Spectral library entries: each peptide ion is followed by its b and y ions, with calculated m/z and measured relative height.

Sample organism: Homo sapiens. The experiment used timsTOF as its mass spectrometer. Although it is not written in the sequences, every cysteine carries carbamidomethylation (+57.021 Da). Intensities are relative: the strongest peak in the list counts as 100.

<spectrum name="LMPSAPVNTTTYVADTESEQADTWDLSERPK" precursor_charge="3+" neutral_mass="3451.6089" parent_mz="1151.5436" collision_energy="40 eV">
<ms2>
  <ion Mz="500.254" y="55" annotation="b5"/>
  <ion Mz="566.293" y="35" annotation="y9^2"/>
  <ion Mz="1113.561" y="100" annotation="b11"/>
  <ion Mz="1446.730" y="29" annotation="b14"/>
  <ion Mz="1477.188" y="46" annotation="y26^2"/>
  <ion Mz="1604.750" y="74" annotation="y29^2"/>
</ms2>
</spectrum>

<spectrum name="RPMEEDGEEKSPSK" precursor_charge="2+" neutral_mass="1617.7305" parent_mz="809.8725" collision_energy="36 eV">
<ms2>
  <ion Mz="331.198" y="100" annotation="y3"/>
  <ion Mz="418.230" y="83" annotation="y4"/>
  <ion Mz="546.325" y="40" annotation="y5"/>
  <ion Mz="675.367" y="90" annotation="y6"/>
  <ion Mz="758.314" y="60" annotation="b6"/>
  <ion Mz="861.431" y="73" annotation="y8"/>
</ms2>
</spectrum>

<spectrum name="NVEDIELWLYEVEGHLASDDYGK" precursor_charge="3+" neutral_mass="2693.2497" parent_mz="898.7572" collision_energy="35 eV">
<ms2>
  <ion Mz="214.119" y="44" annotation="b2"/>
  <ion Mz="343.161" y="58" annotation="b3"/>
  <ion Mz="367.198" y="88" annotation="y3"/>
  <ion Mz="458.188" y="46" annotation="b4"/>
  <ion Mz="531.746" y="37" annotation="y10^2"/>
  <ion Mz="571.272" y="50" annotation="b5"/>
  <ion Mz="596.267" y="64" annotation="y11^2"/>
  <ion Mz="700.315" y="50" annotation="b6"/>
  <ion Mz="755.321" y="24" annotation="y7"/>
  <ion Mz="791.855" y="83" annotation="y14^2"/>
  <ion Mz="813.399" y="45" annotation="b7"/>
  <ion Mz="848.397" y="100" annotation="y15^2"/>
  <ion Mz="868.405" y="30" annotation="y8"/>
  <ion Mz="913.933" y="61" annotation="b15^2"/>
  <ion Mz="941.436" y="71" annotation="y16^2"/>
  <ion Mz="997.978" y="83" annotation="y17^2"/>
  <ion Mz="999.478" y="79" annotation="b8"/>
  <ion Mz="1062.485" y="47" annotation="y10"/>
  <ion Mz="1062.500" y="36" annotation="y18^2"/>
  <ion Mz="1119.042" y="88" annotation="y19^2"/>
  <ion Mz="1176.555" y="26" annotation="y20^2"/>
  <ion Mz="1191.528" y="41" annotation="y11"/>
  <ion Mz="1241.076" y="71" annotation="y21^2"/>
</ms2>
</spectrum>

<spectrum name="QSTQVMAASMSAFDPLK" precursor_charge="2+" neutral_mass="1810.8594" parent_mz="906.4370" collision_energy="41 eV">
<ms2>
  <ion Mz="216.098" y="96" annotation="b2"/>
  <ion Mz="317.146" y="100" annotation="b3"/>
  <ion Mz="357.250" y="34" annotation="y3"/>
  <ion Mz="445.204" y="65" annotation="b4"/>
  <ion Mz="472.277" y="69" annotation="y4"/>
  <ion Mz="544.273" y="92" annotation="b5"/>
  <ion Mz="619.345" y="26" annotation="y5"/>
  <ion Mz="675.313" y="73" annotation="b6"/>
  <ion Mz="690.382" y="21" annotation="y6"/>
  <ion Mz="746.350" y="75" annotation="b7"/>
  <ion Mz="777.414" y="96" annotation="y7"/>
  <ion Mz="817.387" y="53" annotation="b8"/>
  <ion Mz="904.419" y="11" annotation="b9"/>
  <ion Mz="908.455" y="53" annotation="y8"/>
  <ion Mz="995.487" y="36" annotation="y9"/>
  <ion Mz="1035.460" y="28" annotation="b10"/>
  <ion Mz="1066.524" y="68" annotation="y10"/>
  <ion Mz="1122.492" y="37" annotation="b11"/>
  <ion Mz="1137.561" y="37" annotation="y11"/>
  <ion Mz="1268.601" y="71" annotation="y12"/>
  <ion Mz="1367.670" y="56" annotation="y13"/>
  <ion Mz="1495.728" y="34" annotation="y14"/>
</ms2>
</spectrum>

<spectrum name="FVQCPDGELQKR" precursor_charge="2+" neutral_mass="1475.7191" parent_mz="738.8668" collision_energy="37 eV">
<ms2>
  <ion Mz="247.144" y="100" annotation="b2"/>
  <ion Mz="303.214" y="62" annotation="y2"/>
  <ion Mz="375.203" y="84" annotation="b3"/>
  <ion Mz="535.233" y="46" annotation="b4"/>
  <ion Mz="544.357" y="44" annotation="y4"/>
  <ion Mz="730.421" y="33" annotation="y6"/>
  <ion Mz="747.313" y="19" annotation="b6"/>
  <ion Mz="845.448" y="31" annotation="y7"/>
  <ion Mz="942.500" y="32" annotation="y8"/>
  <ion Mz="1046.461" y="55" annotation="b9"/>
  <ion Mz="1102.531" y="72" annotation="y9"/>
  <ion Mz="1230.590" y="40" annotation="y10"/>
</ms2>
</spectrum>

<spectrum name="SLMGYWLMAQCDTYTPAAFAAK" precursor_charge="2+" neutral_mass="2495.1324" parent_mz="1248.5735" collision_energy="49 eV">
<ms2>
  <ion Mz="289.187" y="100" annotation="y3"/>
  <ion Mz="436.255" y="72" annotation="y4"/>
  <ion Mz="507.293" y="33" annotation="y5"/>
  <ion Mz="552.249" y="45" annotation="b5"/>
  <ion Mz="675.382" y="52" annotation="y7"/>
  <ion Mz="738.328" y="30" annotation="b6"/>
  <ion Mz="776.430" y="42" annotation="y8"/>
  <ion Mz="939.493" y="26" annotation="y9"/>
  <ion Mz="982.453" y="31" annotation="b8"/>
  <ion Mz="1053.490" y="39" annotation="b9"/>
  <ion Mz="1155.568" y="97" annotation="y11"/>
  <ion Mz="1315.599" y="29" annotation="y12"/>
  <ion Mz="1514.694" y="43" annotation="y14"/>
</ms2>
</spectrum>